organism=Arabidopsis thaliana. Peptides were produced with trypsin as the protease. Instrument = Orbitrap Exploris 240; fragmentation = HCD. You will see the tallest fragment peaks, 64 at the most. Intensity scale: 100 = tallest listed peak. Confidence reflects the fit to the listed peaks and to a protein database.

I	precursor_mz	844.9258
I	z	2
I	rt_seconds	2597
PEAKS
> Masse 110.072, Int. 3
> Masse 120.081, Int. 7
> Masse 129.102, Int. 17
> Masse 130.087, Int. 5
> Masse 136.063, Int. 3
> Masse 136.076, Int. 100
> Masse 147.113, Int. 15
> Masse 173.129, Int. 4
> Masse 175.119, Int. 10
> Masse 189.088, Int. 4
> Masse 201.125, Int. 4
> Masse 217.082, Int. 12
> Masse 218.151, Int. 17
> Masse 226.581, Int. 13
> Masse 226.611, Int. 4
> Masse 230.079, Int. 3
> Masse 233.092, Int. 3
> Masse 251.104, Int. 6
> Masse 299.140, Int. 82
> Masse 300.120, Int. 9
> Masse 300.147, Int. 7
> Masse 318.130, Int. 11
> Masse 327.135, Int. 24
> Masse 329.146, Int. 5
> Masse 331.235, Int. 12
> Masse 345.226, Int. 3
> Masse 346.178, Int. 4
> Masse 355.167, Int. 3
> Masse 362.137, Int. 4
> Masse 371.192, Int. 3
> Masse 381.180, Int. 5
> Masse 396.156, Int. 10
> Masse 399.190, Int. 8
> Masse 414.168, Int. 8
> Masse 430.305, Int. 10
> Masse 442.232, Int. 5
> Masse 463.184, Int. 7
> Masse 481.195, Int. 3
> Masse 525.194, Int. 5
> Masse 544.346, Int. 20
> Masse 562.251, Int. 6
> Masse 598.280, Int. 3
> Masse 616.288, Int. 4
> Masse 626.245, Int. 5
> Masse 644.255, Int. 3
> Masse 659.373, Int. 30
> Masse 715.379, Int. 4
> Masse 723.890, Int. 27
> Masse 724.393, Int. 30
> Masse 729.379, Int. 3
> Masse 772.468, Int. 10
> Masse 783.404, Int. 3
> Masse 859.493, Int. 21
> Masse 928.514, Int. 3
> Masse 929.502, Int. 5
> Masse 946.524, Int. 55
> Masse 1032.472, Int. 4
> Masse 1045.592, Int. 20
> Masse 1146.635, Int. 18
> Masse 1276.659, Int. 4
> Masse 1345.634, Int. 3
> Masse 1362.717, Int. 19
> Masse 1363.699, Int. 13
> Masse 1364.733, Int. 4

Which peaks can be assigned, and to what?
147.11 → y1
218.15 → y2
331.24 → y3
430.31 → y4
544.35 → y5
659.37 → y6
859.49 → y8
946.52 → y9
1045.59 → y10
1146.64 → y11
1362.72 → y13
327.14 → b2
414.17 → b3
644.26 → b5
129.10 → y1-H2O
130.09 → y1-NH3
201.13 → y2-NH3
928.51 → y9-H2O
929.50 → y9-NH3
396.16 → b3-H2O
525.19 → b4-H2O
626.25 → b5-H2O
299.14 → a2
189.09 → SE-CO internal
217.08 → SE internal
230.08 → N(+0.98)N internal
233.09 → YS-H2O internal
251.10 → YS internal
300.12 → SET-H2O internal
318.13 → SET internal
329.15 → N(+0.98)NV internal
442.23 → LN(+0.98)NV internal
481.20 → YSET internal
136.08 → imm(Y)

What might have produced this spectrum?
YYSETVSSLN(+0.98)NVLAK [fairly high, 95%]

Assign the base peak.
That peak, m/z 136.076, is imm(Y): the immonium ion of tyrosine.

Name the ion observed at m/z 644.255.
m/z 644.255 = b5; the first 5 residues (YYSET), charge 1+.

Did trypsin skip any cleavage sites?
None present.